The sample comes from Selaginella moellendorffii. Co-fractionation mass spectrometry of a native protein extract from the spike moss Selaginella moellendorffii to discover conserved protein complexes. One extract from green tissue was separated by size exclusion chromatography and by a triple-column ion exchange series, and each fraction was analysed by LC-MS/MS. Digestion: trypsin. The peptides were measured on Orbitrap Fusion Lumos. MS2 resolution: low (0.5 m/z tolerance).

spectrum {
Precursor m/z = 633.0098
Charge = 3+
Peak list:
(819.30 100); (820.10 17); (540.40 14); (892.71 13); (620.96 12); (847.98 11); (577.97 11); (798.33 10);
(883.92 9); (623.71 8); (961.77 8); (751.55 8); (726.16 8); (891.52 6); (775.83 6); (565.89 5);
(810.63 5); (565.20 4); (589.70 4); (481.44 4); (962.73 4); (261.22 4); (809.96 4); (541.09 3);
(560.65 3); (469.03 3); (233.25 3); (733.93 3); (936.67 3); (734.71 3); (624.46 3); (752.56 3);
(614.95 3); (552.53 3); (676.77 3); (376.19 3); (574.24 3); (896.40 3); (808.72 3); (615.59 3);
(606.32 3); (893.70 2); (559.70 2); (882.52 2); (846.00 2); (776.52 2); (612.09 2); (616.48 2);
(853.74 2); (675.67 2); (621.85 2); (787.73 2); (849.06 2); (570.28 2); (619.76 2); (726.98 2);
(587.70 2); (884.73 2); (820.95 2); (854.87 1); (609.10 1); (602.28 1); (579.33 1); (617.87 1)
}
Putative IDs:
1. IFSVTM[Oxidation]LKPLPGTDFSK (99%)
PTMs: oxidation on M6 | Chemical formula: C88H141N19O25S | Calculated monoisotopic mass: 1896.0067 Da | Intensity explained: 47% | Bonds covered: 6 of 16 | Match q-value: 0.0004 | From protein: Chalcone-flavonone isomerase family protein (SELMODRAFT_151616, D8S0Y6) | Position in protein: 96-112 | Order not shown by the fragments: S3-V4, T5-L7, P9-L10, P11-K17
Fragment ions: 233.25 [a2], 261.22 [b2], 469.03 [b8++], 481.44 [y9++], 726.16 [y13++], 751.55 [y7], 752.56 [y7 M+1], 808.72 [b7], 819.30 [y15++], 883.92 [y16-H2O++ or y16-NH3++], 892.71 [y16++], 936.67 [b8], 961.77 [y9], 962.73 [y9 M+1]